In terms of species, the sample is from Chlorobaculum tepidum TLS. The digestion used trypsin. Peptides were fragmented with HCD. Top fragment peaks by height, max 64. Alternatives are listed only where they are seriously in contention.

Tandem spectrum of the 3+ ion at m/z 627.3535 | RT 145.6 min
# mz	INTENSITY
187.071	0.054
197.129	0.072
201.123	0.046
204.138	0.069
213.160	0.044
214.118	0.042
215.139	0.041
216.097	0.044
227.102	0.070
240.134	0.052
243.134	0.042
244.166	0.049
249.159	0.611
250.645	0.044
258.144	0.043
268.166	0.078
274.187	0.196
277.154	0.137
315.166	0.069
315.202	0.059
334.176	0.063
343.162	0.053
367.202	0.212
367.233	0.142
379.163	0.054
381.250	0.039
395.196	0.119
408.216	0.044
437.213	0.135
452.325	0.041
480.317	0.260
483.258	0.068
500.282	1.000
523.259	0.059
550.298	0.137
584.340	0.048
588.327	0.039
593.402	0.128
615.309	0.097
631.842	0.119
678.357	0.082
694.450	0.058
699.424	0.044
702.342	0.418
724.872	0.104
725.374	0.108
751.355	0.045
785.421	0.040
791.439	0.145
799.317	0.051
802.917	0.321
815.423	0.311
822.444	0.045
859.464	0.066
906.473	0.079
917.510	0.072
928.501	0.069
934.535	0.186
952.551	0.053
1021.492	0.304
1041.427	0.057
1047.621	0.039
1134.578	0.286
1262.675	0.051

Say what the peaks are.
y4 at 500.28; y6 at 702.34; y7 at 815.42; b5 at 480.32; y2 at 274.19; b10-18 at 934.54; int(PVAV) at 367.23; b6 at 593.40; y5 at 615.31; int(PVA) at 268.17; y8 at 928.50; y4-17 at 483.26; b7 at 694.45; y6-17^2 at 343.16; b10 at 952.55; int(GSL-18) at 240.13; y4^2 at 250.65; y7^2 at 408.22; int(GSL) at 258.14; a5 at 452.33; b11-18 at 1047.62; b4 at 381.25

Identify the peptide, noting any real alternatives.
IPVAVITNGSLLSDPEVR
Confidence: 99%

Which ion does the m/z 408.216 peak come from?
The signal at m/z 408.216 is annotated y7^2: the last 7 residues (LSDPEVR), charge 2+.

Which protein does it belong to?
MoaA/nifB/pqqE family protein (CT1440, Q8KCI1), residues 99 to 116.

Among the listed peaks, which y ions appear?
y2, y4, y5, y6, y7 and y8.

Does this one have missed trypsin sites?
None present.